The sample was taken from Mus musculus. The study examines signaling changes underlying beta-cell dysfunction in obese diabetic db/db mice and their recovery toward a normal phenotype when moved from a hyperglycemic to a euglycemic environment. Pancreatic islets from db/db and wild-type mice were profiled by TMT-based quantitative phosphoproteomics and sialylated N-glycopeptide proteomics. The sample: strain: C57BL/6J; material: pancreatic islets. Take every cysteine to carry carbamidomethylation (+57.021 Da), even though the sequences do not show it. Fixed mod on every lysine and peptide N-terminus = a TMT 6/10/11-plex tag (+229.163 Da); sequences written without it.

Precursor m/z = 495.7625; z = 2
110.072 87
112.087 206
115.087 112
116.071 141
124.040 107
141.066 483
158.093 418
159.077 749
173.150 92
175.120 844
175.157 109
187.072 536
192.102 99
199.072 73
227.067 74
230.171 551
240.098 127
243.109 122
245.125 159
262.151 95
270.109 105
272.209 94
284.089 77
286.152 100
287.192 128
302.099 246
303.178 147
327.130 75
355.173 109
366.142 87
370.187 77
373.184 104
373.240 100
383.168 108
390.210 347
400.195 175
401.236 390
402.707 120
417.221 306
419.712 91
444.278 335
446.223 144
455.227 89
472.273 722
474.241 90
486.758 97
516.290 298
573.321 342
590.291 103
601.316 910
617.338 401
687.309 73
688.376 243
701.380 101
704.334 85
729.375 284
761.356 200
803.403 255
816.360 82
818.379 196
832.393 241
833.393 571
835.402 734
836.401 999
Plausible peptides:
- GGGAQ[+0.9840]SQR: very strong, 99%
Modified residues: deamidation on Q5; Elemental formula: C36[13C]4H68N13[15N]O15; Calculated mass: 989.5093 Da; Cleavages seen: 6 of 7; Protein match: Leukocyte receptor cluster member 8 homolog (Leng8, Q8CBY3); Residues: 376-383; Species: Mus musculus; Precursor neutral mass: 989.510 Da; Order taken from the database: none
Fragment matches: 175.120 -> y1; 303.178 -> y2; 390.210 -> y3; 590.291 -> y5; 704.334 -> y7; 287.192 -> b1; 401.236 -> b3; 472.273 -> b4; 601.316 -> b5; 158.093 -> y1-NH3; 286.152 -> y2-NH3; 373.184 -> y3-NH3; 687.309 -> y7-NH3; 373.240 -> a3; 444.278 -> a4; 573.321 -> a5; 486.758 -> precursor-H2O++; 112.087 -> imm(R-NH3); 230.171 -> tag ion